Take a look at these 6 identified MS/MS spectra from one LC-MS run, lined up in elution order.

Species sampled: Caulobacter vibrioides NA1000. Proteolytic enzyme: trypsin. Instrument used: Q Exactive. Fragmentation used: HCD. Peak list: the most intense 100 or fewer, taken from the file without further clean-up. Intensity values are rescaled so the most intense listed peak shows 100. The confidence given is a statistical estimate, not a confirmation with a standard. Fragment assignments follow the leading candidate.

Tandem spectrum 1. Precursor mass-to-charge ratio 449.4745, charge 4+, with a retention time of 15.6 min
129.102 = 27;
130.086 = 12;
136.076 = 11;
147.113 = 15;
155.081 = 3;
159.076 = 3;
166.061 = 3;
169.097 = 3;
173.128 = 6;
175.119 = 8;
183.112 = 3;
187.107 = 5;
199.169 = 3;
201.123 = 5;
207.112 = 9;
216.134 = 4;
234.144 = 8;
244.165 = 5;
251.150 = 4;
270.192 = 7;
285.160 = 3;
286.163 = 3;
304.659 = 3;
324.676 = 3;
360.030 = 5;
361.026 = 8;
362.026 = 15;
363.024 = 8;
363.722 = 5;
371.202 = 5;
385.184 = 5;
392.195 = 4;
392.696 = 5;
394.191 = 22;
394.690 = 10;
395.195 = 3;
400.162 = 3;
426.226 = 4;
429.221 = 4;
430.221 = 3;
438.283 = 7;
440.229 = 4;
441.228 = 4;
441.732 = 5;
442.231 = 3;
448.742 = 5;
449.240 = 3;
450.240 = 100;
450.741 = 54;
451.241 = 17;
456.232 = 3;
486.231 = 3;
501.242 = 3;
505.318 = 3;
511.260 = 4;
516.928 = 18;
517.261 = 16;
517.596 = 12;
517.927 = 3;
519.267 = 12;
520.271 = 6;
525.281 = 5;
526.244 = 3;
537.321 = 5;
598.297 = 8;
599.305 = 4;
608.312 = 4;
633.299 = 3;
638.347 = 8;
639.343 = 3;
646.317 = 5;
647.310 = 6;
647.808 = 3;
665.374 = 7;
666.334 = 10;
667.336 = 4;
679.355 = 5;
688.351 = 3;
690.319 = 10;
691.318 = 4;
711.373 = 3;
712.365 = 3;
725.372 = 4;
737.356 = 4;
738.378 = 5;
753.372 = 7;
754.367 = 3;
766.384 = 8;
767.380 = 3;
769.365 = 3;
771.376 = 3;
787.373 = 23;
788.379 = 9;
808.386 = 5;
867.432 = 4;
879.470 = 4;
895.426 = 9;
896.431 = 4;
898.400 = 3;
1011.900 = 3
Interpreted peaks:
mz,ion
129.102,y1-H2O
130.086,y1-NH3
147.113,y1
173.128,a2
183.112,b2-H2O
201.123,b2
216.134,y2-H2O
234.144,y2
244.165,a3
371.202,y3
385.184,y7-H2O^2
394.191,y7^2
394.690,y7^2 M+1
395.195,int. PAEP
400.162,int. FDH
440.229,int. PRGE
486.231,y4
608.312,int. PRGEPA
633.299,y5
690.319,y6
691.318,y6 M+1
711.373,b7
769.365,y7-H2O
787.373,y7
788.379,y7 M+1
879.470,b9
898.400,y8-H2O
Best candidate: LSAPRGEPAEPGFDHSK 0.99
Error: -0.4 ppm
Species: Caulobacter vibrioides
Stretches of unproven order: L1-S2, A3-E7, P8-A9

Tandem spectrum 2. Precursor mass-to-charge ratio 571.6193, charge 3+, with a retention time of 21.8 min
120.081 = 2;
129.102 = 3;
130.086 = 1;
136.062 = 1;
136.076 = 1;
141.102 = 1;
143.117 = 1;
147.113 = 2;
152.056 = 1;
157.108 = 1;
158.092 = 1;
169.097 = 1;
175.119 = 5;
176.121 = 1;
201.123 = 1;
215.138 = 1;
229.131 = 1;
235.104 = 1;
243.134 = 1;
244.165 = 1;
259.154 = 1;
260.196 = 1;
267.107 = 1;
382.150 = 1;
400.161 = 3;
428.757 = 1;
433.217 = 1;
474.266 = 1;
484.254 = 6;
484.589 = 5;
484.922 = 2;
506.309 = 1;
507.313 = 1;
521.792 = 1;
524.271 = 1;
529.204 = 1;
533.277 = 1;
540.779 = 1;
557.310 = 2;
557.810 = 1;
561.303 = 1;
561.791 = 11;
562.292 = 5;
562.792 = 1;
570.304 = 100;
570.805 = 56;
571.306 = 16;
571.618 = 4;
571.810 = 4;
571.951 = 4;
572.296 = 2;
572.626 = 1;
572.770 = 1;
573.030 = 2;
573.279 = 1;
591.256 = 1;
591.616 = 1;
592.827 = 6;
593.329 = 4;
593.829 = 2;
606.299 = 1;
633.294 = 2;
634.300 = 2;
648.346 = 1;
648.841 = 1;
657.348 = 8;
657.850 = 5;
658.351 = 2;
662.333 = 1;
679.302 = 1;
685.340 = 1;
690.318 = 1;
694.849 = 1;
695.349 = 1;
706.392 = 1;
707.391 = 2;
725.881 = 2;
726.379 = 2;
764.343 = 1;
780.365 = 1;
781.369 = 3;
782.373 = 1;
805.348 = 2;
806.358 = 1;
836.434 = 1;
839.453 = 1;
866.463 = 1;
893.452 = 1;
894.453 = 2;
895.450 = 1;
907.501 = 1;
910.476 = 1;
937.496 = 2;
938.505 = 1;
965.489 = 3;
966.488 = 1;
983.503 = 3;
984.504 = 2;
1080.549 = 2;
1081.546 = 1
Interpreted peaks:
mz,ion
120.081,imm F
157.108,y1-H2O
158.092,y1-NH3
175.119,y1
176.121,y1 M+1
235.104,a2
382.150,b3-H2O
400.161,b3
428.757,y8^2
484.254,y14^3
484.589,y14^3 M+1
484.922,y14^3 M+2
521.792,y10^2
529.204,b4
533.277,y15^3
557.310,y11^2
557.810,y11^2 M+1
571.618,precursor^3
571.951,precursor^3 M+1
592.827,y12^2
593.329,y12^2 M+1
593.829,y12^2 M+2
648.346,y13-H2O^2
657.348,y13^2
657.850,y13^2 M+1
658.351,y13^2 M+2
725.881,y14^2
726.379,y14^2 M+1
Best candidate: DFHEAAGEVAGAINRR 0.90
Error: -1.7 ppm
Species: Caulobacter vibrioides
Stretches of unproven order: G7-E8, V9-R15

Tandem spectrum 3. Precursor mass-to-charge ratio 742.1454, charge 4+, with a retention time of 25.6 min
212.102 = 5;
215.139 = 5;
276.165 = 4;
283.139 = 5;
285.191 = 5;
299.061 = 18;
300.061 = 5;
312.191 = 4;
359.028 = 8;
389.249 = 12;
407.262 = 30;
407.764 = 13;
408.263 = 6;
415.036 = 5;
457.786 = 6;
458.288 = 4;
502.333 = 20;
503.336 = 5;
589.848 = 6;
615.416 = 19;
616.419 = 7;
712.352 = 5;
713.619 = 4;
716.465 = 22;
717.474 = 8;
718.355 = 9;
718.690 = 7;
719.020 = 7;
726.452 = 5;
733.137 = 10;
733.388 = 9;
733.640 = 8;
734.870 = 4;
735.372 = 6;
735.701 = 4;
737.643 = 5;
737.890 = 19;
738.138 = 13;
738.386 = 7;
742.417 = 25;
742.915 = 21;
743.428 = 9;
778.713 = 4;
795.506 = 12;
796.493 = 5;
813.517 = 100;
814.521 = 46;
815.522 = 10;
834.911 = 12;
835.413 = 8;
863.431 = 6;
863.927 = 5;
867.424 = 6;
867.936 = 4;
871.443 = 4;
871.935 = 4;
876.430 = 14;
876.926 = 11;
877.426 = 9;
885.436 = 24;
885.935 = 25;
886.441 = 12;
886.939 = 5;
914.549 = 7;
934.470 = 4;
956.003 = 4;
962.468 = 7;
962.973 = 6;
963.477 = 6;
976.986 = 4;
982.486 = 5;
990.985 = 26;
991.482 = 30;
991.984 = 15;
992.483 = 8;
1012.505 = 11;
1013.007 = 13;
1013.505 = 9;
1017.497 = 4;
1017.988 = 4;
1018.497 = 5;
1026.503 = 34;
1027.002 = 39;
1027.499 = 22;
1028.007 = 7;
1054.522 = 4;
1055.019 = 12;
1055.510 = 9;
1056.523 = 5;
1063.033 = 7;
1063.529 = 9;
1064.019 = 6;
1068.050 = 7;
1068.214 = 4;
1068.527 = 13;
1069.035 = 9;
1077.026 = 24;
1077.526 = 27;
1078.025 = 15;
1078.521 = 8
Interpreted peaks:
mz,ion
212.102,int. PGG
215.139,int. TL
276.165,y2
283.139,int. PGGA
312.191,int. PTL
389.249,y3
407.262,y7^2
407.764,y7^2 M+1
408.263,y7^2 M+2
457.786,y8^2
458.288,y8^2 M+1
502.333,y4
503.336,y4 M+1
589.848,y12-H2O^2
615.416,y5
616.419,y5 M+1
716.465,y6
717.474,y6 M+1
718.355,b20^3
718.690,b20^3 M+1
719.020,b20^3 M+2
734.870,b12^2
735.372,b12^2 M+1
737.643,precursor-H2O^4
737.890,precursor-NH3^4
738.138,precursor-NH3^4 M+1
738.386,precursor-NH3^4 M+2
795.506,y7-H2O
796.493,y7-NH3
813.517,y7
814.521,y7 M+1
815.522,y7 M+2
834.911,b14^2
835.413,b14^2 M+1
876.430,b15-H2O^2
876.926,b15-H2O^2 M+1
877.426,b15-H2O^2 M+2
885.436,b15^2
885.935,b15^2 M+1
886.441,b15^2 M+2
886.939,b15^2 M+3
962.468,b17^2
962.973,b17^2 M+1
963.477,b17^2 M+2
990.985,b18^2
991.482,b18^2 M+1
991.984,b18^2 M+2
992.483,b18^2 M+3
1017.497,b19-H2O^2
1026.503,b19^2
1027.002,b19^2 M+1
1027.499,b19^2 M+2
1028.007,b19^2 M+3
1077.026,b20^2
1077.526,b20^2 M+1
1078.025,b20^2 M+2
1078.521,b20^2 M+3
Best candidate: EVEALDRIERQEAETPGGATPTLILTR 0.99
Error: +0.3 ppm
Species: Caulobacter vibrioides
Stretches of unproven order: E1-E12, A13-E14, P16-G17, T26-R27

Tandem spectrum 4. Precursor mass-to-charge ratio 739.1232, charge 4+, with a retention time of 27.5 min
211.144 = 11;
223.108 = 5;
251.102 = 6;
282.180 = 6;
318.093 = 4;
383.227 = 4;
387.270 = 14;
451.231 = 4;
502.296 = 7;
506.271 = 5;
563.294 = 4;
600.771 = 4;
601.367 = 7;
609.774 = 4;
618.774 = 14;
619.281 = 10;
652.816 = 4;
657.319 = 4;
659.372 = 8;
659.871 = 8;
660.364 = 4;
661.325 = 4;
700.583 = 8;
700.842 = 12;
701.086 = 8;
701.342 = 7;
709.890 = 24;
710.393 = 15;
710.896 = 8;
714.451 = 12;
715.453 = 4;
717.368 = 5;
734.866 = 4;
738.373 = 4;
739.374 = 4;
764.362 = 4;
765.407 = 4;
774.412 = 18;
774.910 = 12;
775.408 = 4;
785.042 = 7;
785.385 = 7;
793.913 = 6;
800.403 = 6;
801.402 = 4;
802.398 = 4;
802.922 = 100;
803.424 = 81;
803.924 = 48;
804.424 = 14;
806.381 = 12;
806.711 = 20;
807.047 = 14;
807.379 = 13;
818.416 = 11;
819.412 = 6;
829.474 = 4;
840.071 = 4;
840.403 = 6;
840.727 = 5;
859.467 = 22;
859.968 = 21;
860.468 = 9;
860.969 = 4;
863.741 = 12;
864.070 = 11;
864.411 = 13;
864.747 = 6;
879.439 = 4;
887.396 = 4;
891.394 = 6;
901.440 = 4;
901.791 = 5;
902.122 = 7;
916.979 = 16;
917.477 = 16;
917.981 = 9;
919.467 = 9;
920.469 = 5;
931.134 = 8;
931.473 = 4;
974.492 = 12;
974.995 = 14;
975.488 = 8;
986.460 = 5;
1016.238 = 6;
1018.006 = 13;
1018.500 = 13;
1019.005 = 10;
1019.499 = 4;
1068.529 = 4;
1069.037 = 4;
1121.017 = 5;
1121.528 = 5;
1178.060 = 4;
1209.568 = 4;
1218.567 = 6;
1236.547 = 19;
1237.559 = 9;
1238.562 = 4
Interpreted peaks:
mz,ion
223.108,a2
251.102,b2
318.093,int. SDD
387.270,y3
451.231,b9-H2O^2
502.296,y4
506.271,b4
563.294,b5
601.367,y5
609.774,b12-H2O^2
618.774,b12^2
619.281,b12^2 M+1
659.372,y11^2
659.871,y11^2 M+1
709.890,y12^2
710.393,y12^2 M+1
710.896,y12^2 M+2
714.451,y6
715.453,y6 M+1
717.368,b7
734.866,precursor-NH3^4
765.407,y13-H2O^2
774.412,y13^2
774.910,y13^2 M+1
775.408,y13^2 M+2
785.042,b22^3
793.913,y14-H2O^2
800.403,b8-H2O
801.402,b8-H2O M+1
802.922,y14^2
803.424,y14^2 M+1
803.924,y14^2 M+2
804.424,y14^2 M+3
818.416,b8
819.412,b8 M+1
829.474,y7
859.467,y15^2
859.968,y15^2 M+1
860.468,y15^2 M+2
860.969,y15^2 M+3
901.791,y25^3
902.122,y25^3 M+1
916.979,y16^2
917.477,y16^2 M+1
917.981,y16^2 M+2
919.467,b9
920.469,b9 M+1
974.492,y17^2
974.995,y17^2 M+1
975.488,y17^2 M+2
1018.006,y18^2
1018.500,y18^2 M+1
1019.005,y18^2 M+2
1019.499,y18^2 M+3
1068.529,y19^2
1069.037,y19^2 M+1
1236.547,b12
1237.559,b12 M+1
1238.562,b12 M+2
Best candidate: YSVRGPGTTSDDLGETGRFQDLVDIVR 0.99
Error: +2.0 ppm
Species: Caulobacter vibrioides
Stretches of unproven order: Y1-S2, V3-R4, P6-G7, G17-Q20, I25-R27

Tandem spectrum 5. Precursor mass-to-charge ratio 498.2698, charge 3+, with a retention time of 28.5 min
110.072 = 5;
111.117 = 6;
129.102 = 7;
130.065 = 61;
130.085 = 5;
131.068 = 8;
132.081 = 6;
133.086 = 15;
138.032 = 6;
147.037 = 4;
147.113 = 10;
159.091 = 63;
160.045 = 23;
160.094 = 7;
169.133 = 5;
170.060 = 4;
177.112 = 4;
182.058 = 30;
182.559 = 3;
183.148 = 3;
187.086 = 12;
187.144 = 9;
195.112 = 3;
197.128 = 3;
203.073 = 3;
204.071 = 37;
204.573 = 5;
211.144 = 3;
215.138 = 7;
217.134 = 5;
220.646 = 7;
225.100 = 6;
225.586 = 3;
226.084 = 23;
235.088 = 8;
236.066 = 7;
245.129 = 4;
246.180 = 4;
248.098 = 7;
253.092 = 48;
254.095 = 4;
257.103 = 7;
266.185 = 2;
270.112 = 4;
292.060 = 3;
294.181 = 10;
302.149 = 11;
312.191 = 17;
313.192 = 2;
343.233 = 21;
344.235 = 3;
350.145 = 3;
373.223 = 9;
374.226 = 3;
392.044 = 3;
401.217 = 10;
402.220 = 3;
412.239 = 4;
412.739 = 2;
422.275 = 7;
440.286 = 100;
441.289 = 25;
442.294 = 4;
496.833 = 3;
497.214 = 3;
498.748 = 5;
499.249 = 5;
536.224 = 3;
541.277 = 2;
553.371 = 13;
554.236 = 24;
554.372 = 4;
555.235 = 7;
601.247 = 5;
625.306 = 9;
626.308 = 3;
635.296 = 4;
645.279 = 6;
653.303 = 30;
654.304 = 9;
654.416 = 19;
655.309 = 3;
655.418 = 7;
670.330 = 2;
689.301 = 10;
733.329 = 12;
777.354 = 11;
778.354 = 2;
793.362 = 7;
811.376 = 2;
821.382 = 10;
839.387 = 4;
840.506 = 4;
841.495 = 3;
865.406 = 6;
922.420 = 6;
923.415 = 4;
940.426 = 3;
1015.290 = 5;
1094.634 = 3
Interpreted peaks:
mz,ion
110.072,imm H
129.102,y1-H2O
130.085,y1-NH3
147.113,y1
159.091,imm W
160.094,imm W M+1
169.133,int. PV-CO
183.148,int. LP-CO
187.144,int. TL-CO
195.112,int. PP
197.128,int. PV
211.144,int. LP
215.138,int. TL
217.134,int. PF-CO
220.646,y4^2
225.100,a2
245.129,int. PF
246.180,y2
253.092,b2
254.095,b2 M+1
294.181,int. PPV
302.149,int. PFG
312.191,int. TLP
313.192,int. TLP M+1
343.233,y3
344.235,y3 M+1
350.145,b3
401.217,int. WTL
402.220,int. WTL M+1
412.239,y7-NH3^2
412.739,y7-NH3^2 M+1
422.275,y4-H2O
440.286,y4
441.289,y4 M+1
442.294,y4 M+2
536.224,b5-H2O
553.371,y5
554.236,b5
554.372,y5 M+1
555.235,b5 M+1
625.306,a6
626.308,a6 M+1
635.296,b6-H2O
653.303,b6
654.304,b6 M+1
654.416,y6
655.309,b6 M+2
655.418,y6 M+1
839.387,b7
922.420,b8-H2O
940.426,b8
Best candidate: DHPFGVWTLPPVK 0.99
Error: +0.1 ppm
Species: Caulobacter vibrioides
Stretches of unproven order: D1-H2, F4-G5

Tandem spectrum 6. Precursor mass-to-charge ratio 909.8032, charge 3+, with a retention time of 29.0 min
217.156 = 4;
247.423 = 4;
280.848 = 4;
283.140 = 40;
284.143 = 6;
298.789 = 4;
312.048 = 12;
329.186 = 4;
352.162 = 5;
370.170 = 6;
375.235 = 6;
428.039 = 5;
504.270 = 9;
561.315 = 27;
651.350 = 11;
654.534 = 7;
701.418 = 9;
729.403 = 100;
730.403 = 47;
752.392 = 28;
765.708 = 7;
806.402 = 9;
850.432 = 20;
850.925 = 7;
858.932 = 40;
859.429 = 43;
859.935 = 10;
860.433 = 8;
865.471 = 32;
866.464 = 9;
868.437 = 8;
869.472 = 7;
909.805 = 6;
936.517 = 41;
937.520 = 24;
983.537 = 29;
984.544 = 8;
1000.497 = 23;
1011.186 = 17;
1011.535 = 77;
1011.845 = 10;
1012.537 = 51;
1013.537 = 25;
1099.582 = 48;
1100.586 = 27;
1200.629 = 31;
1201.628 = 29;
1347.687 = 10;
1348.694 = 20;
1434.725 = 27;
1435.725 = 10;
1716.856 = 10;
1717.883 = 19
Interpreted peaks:
mz,ion
283.140,int. PGQ
284.143,int. PGQ M+1
370.170,int. PGQS
375.235,y3
504.270,y4
561.315,b5
651.350,y5
729.403,b7
730.403,b7 M+1
752.392,y6
806.402,b16-NH3^2
850.432,y15-NH3^2
858.932,y15^2
859.429,y15^2 M+1
859.935,y15^2 M+2
860.433,y15^2 M+3
865.471,y7
909.805,precursor^3
936.517,y8
937.520,y8 M+1
983.537,a10
984.544,a10 M+1
1011.535,b10
1012.537,b10 M+1
1013.537,b10 M+2
1099.582,y9
1100.586,y9 M+1
1200.629,y10
1201.628,y10 M+1
1347.687,y11
1434.725,y12
1435.725,y12 M+1
1716.856,y15
Best candidate: YRVAAPAPGQPGQSFTYALTFESLR 0.99
Error: +2.2 ppm
Species: Caulobacter vibrioides
Stretches of unproven order: Y1-A5, P6-A7, P8-Q10, P11-Q13, S23-R25